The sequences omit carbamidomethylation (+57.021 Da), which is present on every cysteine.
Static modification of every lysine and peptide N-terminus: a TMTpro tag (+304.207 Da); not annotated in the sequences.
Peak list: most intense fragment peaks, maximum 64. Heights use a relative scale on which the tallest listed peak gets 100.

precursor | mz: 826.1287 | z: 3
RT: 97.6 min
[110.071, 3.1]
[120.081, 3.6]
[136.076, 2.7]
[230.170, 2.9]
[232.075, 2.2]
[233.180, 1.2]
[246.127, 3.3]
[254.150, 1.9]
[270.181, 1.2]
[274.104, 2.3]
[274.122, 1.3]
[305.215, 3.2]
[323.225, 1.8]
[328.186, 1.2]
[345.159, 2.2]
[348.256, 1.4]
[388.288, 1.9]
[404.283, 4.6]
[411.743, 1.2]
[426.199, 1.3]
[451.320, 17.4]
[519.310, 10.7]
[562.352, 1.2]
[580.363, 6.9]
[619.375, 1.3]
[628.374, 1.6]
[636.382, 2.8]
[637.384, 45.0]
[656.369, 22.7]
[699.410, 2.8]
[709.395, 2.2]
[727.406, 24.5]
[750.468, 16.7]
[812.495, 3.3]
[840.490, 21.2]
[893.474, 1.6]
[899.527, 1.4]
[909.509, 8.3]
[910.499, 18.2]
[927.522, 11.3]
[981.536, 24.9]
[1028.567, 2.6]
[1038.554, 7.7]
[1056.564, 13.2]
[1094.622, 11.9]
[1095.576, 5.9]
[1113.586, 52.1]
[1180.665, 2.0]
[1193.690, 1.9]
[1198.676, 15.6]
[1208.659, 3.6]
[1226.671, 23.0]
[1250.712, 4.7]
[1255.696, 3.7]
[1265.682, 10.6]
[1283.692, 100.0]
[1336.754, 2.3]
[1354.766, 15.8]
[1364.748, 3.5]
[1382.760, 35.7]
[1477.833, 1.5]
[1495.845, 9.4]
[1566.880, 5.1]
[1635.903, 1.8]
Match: VN[Deamidated]HALSEGLGVIACIGEK (prob. 0.99)
Mods: deamidation on N2; Explained intensity: 95%; Cleavages seen: 17 of 17; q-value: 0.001; Neutral mass: 2475.364 Da; Residues whose order the peaks leave open: none
Fragment matches: 451.320 y1; 580.363 y2; 637.384 y3; 750.468 y4; 910.499 y5; 981.536 y6; 1094.622 y7; 1193.690 y8; 1250.712 y9; 404.283 b1; 519.310 b2; 656.369 b3; 727.406 b4; 840.490 b5; 927.522 b6; 1056.564 b7; 1113.586 b8; 1226.671 b9; 1283.692 b10; 1382.760 b11; 1495.845 b12; 1566.880 b13; 562.352 y2-H2O; 619.375 y3-H2O; 893.474 y5-NH3; 709.395 b4-H2O; 411.743 b5-H2O(2+); 909.509 b6-H2O; 1038.554 b7-H2O; 1095.576 b8-H2O; 1208.659 b9-H2O; 1265.682 b10-H2O; 1364.748 b11-H2O; 1477.833 b12-H2O; 628.374 a3; 699.410 a4; 812.495 a5; 899.527 a6; 1028.567 a7; 1198.676 a9; 1255.696 a10; 1354.766 a11; 232.075 internal AC; 246.127 internal CI-CO; 270.181 internal LGV; 274.104 internal SEG; 274.122 internal CI; 345.159 internal IAC; 110.071 immonium H; 305.215 tag ion

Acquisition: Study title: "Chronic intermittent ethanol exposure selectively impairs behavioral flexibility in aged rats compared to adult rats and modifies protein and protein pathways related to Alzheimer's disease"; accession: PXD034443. The sample is from Rattus norvegicus. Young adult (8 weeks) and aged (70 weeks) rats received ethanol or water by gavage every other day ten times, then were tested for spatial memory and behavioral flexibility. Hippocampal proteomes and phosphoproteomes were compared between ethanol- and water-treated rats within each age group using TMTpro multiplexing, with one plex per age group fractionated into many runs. Recorded for this sample: material: hippocampus; time: young adult (8 weeks old at start); tmt mix: ethanol gavage and water gavage rats; fraction: 5. The sample was digested using trypsin. The measurements were made on Q Exactive HF.